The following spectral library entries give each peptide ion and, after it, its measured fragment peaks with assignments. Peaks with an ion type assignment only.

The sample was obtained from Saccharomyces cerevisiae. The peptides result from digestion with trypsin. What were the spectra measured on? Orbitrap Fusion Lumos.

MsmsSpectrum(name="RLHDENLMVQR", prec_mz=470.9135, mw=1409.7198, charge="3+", ms2={
    110.071: (5, "immonium H"),
    175.119: (14, "y1"),
    195.124: (2, "b3-H2O++"),
    200.139: (3, "internal NL-CO"),
    204.128: (9, "b3++"),
    228.134: (3, "internal NL"),
    242.197: (3, "a2"),
    245.077: (2, "internal DE"),
    261.643: (47, "b4++"),
    270.192: (6, "b2"),
    286.151: (8, "y2-NH3"),
    303.177: (18, "y2"),
    326.164: (27, "b5++"),
    374.180: (5, "b6-H2O++"),
    374.672: (12, "b6-NH3++"),
    379.257: (3, "a3"),
    383.185: (61, "b6++"),
    385.219: (4, "y3-NH3"),
    389.239: (2, "b3-H2O"),
    402.246: (69, "y3"),
    407.251: (17, "b3"),
    431.214: (4, "b7-NH3++"),
    439.727: (14, "b7++"),
    465.239: (8, "precursor-NH3+++"),
    516.259: (3, "y4-NH3"),
    522.278: (23, "b4"),
    533.286: (100, "y4"),
    646.370: (28, "y5"),
    651.321: (14, "b5"),
    737.369: (4, "a6"),
    743.386: (4, "y6-NH3"),
    748.338: (6, "b6-NH3"),
    760.414: (25, "y6"),
    765.364: (54, "b6"),
    850.452: (9, "a7"),
    861.423: (5, "b7-NH3"),
    872.431: (6, "y7-NH3"),
    878.448: (13, "b7"),
    889.457: (8, "y7"),
    987.449: (2, "y8-NH3"),
    992.460: (3, "b8-NH3"),
    1004.486: (5, "y8"),
    1009.488: (3, "b8")
})
Match confidence: near certain

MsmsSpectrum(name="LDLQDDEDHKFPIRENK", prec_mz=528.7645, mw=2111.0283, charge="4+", ms2={
    110.072: (10, "immonium H"),
    120.081: (14, "immonium F"),
    129.102: (24, "y1-H2O"),
    130.086: (8, "y1-NH3"),
    147.113: (13, "y1"),
    201.124: (100, "a2"),
    214.155: (8, "internal LQ-CO"),
    229.118: (51, "b2"),
    242.150: (89, "internal LQ"),
    261.156: (10, "y2"),
    378.722: (9, "y6++"),
    390.225: (8, "y9+++"),
    452.256: (11, "y7++"),
    548.266: (24, "y13+++"),
    584.834: (34, "y9++"),
    590.954: (11, "y14+++"),
    591.289: (12, "y14+++ M+1"),
    628.646: (21, "y15+++"),
    642.349: (8, "y10++"),
    666.990: (14, "y16+++"),
    706.868: (13, "y11++"),
    756.438: (54, "y6"),
    764.382: (20, "y12++"),
    812.891: (14, "y13-H2O++"),
    813.384: (19, "y13-NH3++"),
    821.896: (81, "y13++"),
    876.922: (17, "y14-H2O++"),
    877.415: (61, "y14-NH3++"),
    885.926: (37, "y14++"),
    903.507: (28, "y7")
})
Match confidence: near certain

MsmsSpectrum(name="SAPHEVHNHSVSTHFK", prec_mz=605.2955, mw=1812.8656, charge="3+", ms2={
    110.071: (20, "immonium H"),
    120.081: (7, "immonium F"),
    129.102: (9, "y1-H2O"),
    130.086: (5, "y1-NH3"),
    131.082: (27, "a2"),
    147.113: (11, "y1"),
    159.076: (10, "b2"),
    207.124: (6, "internal PH-CO"),
    235.119: (28, "internal PH"),
    294.181: (23, "y2"),
    364.160: (7, "internal PHE"),
    431.239: (6, "y3"),
    463.231: (6, "y8-NH3++"),
    471.743: (10, "y8++"),
    520.255: (33, "y9-NH3++"),
    522.230: (5, "b5"),
    528.765: (5, "y9++"),
    552.606: (100, "y14+++"),
    589.281: (5, "b11-H2O++"),
    597.296: (8, "y10++"),
    599.294: (7, "precursor-H2O+++"),
    599.624: (11, "precursor-NH3+++"),
    600.290: (8, "internal PHEVH"),
    619.323: (13, "y5"),
    621.300: (6, "b6"),
    646.829: (12, "y11++"),
    683.320: (7, "b13-H2O++"),
    702.344: (12, "y12-H2O++"),
    702.842: (12, "y12-NH3++"),
    711.350: (36, "y12++"),
    714.333: (9, "internal PHEVHN"),
    718.389: (20, "y6"),
    758.360: (5, "b7"),
    760.853: (5, "b14++"),
    761.355: (6, "b14++ M+1"),
    771.369: (8, "y13-NH3++"),
    779.880: (40, "y13++"),
    805.421: (42, "y7"),
    819.403: (6, "y14-H2O++"),
    819.898: (11, "y14-NH3++"),
    828.406: (52, "y14++"),
    872.402: (8, "b8"),
    942.479: (15, "y8"),
    1056.523: (7, "y9")
})
Match confidence: near certain

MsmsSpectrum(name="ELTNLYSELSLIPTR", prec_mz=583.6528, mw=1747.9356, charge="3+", ms2={
    136.076: (10, "immonium Y"),
    173.128: (6, "internal LS-CO"),
    175.119: (8, "y1"),
    187.113: (6, "y3++"),
    199.071: (4, "internal SE-H2O"),
    199.180: (4, "internal LI-CO"),
    201.123: (7, "internal LS"),
    215.139: (12, "a2"),
    216.098: (6, "internal TN"),
    217.082: (5, "internal SE"),
    225.124: (3, "b2-H2O"),
    227.175: (2, "internal LI"),
    243.134: (5, "b2"),
    243.655: (3, "y4++"),
    276.167: (2, "y2"),
    326.171: (4, "b3-H2O"),
    329.180: (4, "internal LTN"),
    356.193: (9, "y3-NH3"),
    373.219: (100, "y3"),
    440.213: (8, "b4-H2O"),
    458.226: (3, "b4"),
    486.303: (57, "y4"),
    543.315: (3, "a5"),
    553.298: (26, "b5-H2O"),
    571.309: (14, "b5"),
    599.388: (42, "y5"),
    668.410: (3, "y6-H2O"),
    686.420: (92, "y6"),
    716.362: (12, "b6-H2O"),
    734.373: (9, "b6"),
    799.505: (21, "y7"),
    803.393: (8, "b7-H2O"),
    821.405: (4, "b7"),
    928.548: (5, "y8"),
    932.437: (8, "b8-H2O"),
    950.446: (10, "b8"),
    997.567: (2, "y9-H2O"),
    1015.579: (12, "y9"),
    1063.526: (3, "b9"),
    1132.552: (9, "b10-H2O"),
    1150.563: (3, "b10"),
    1178.642: (3, "y10")
})
Match confidence: near certain

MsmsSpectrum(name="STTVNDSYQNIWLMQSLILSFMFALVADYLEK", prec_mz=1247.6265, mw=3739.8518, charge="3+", ms2={
    136.076: (11, "immonium Y"),
    147.113: (12, "y1"),
    159.092: (27, "immonium W"),
    201.123: (12, "internal TV"),
    258.145: (22, "y2-H2O"),
    260.106: (17, "internal MQ"),
    272.124: (31, "b3-H2O"),
    276.155: (25, "y2"),
    300.170: (13, "internal IW"),
    314.207: (13, "internal SLI"),
    350.132: (13, "internal ADY"),
    371.192: (25, "b4-H2O"),
    389.239: (28, "y3"),
    552.303: (55, "y4"),
    559.271: (11, "internal WLMQ"),
    618.272: (11, "b6"),
    667.330: (68, "y5"),
    738.368: (100, "y6"),
    837.436: (78, "y7"),
    850.355: (12, "b8-H2O"),
    950.520: (81, "y8"),
    996.422: (11, "b9"),
    1021.557: (66, "y9"),
    1093.449: (13, "b10-NH3"),
    1110.468: (20, "b10"),
    1168.626: (83, "y10"),
    1205.543: (24, "b11-H2O"),
    1206.536: (38, "b11-NH3"),
    1223.554: (79, "b11"),
    1299.665: (61, "y11"),
    1392.604: (14, "b12-NH3"),
    1409.628: (18, "b12"),
    1410.637: (19, "b12 M+1"),
    1446.738: (47, "y12"),
    1522.719: (20, "b13"),
    1523.726: (23, "b13 M+1"),
    1533.766: (71, "y13"),
    1534.769: (73, "y13 M+1"),
    1646.851: (44, "y14"),
    1647.854: (53, "y14 M+1"),
    1759.936: (17, "y15"),
    1760.938: (21, "y15 M+1")
})
Match confidence: near certain

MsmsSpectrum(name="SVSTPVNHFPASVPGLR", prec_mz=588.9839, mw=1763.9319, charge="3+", ms2={
    110.071: (5, "immonium H"),
    120.081: (9, "immonium F"),
    159.113: (87, "a2"),
    169.134: (3, "internal PV-CO"),
    175.119: (11, "y1"),
    187.108: (23, "b2"),
    197.129: (4, "internal PV"),
    221.642: (3, "y4++"),
    256.129: (6, "b3-H2O"),
    274.139: (3, "b3"),
    311.171: (6, "internal PVN"),
    357.177: (6, "b4-H2O"),
    398.737: (3, "y8++"),
    399.178: (4, "internal NHF"),
    425.250: (4, "y4-NH3"),
    442.277: (23, "y4"),
    448.230: (5, "internal PVNH"),
    540.801: (3, "y10++"),
    595.298: (16, "internal PVNHF"),
    597.821: (4, "y11++"),
    598.324: (5, "y11++ M+1"),
    628.378: (9, "y6"),
    647.351: (3, "y12++"),
    687.373: (6, "y13-NH3++"),
    695.883: (54, "y13++"),
    699.419: (6, "y7"),
    746.410: (9, "y14++"),
    780.920: (5, "y15-H2O++"),
    781.416: (13, "y15-NH3++"),
    789.924: (45, "y15++"),
    796.468: (100, "y8"),
    943.538: (26, "y9"),
    1080.597: (10, "y10"),
    1194.640: (8, "y11")
})
Match confidence: near certain